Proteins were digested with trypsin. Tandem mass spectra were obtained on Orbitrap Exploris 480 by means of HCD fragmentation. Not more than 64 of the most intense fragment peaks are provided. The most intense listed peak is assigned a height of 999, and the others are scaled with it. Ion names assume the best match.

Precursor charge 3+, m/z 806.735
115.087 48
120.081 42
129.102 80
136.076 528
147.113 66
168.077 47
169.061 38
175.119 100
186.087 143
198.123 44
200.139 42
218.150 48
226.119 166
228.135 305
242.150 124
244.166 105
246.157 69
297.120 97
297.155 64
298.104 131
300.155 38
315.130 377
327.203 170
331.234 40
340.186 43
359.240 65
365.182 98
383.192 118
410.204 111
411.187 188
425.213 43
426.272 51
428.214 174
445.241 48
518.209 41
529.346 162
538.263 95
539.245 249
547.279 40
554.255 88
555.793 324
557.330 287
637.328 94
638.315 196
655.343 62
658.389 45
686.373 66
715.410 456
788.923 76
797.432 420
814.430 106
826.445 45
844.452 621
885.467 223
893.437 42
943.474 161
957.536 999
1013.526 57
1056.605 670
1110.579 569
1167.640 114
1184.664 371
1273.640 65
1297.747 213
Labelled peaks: [(147.113, "y1"), (218.150, "y2"), (331.234, "y3"), (557.330, "y5"), (686.373, "y6"), (885.467, "y8"), (1013.526, "y9"), (1110.579, "y10"), (555.793, "y10²⁺"), (1273.640, "y11"), (637.328, "y11²⁺"), (228.135, "b2"), (327.203, "b3"), (426.272, "b4"), (814.430, "b8"), (943.474, "b9"), (129.102, "y1-H2O"), (547.279, "y10-NH3²⁺"), (200.139, "a2"), (297.155, "internal PQA"), (340.186, "internal PEL"), (425.213, "internal PQAQ"), (554.255, "internal PQAQE"), (136.076, "imm(Y)")]
Match: INVVSTAEEMAYPQAQEPELAK
Probability: 99%
Monoisotopic mass: 2417.1784 Da
Explained intensity: 33%
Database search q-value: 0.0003
Residues whose order the peaks leave open: I1-N2, S5-E8, M10-A11, A15-Q16, P18-E19
Another precursor seems to contribute: QGELQVIEGEGLLAR, charge 2, m/z 806.44; its peaks: y1 175.119, b2 186.087, y2 246.157, b3 315.130, y3 359.240, b4 428.214, y5 529.346, b6 655.343, y6 658.389, y7 715.410, y8 844.452, y9 957.536, y10 1056.605, y11 1184.664, y12 1297.747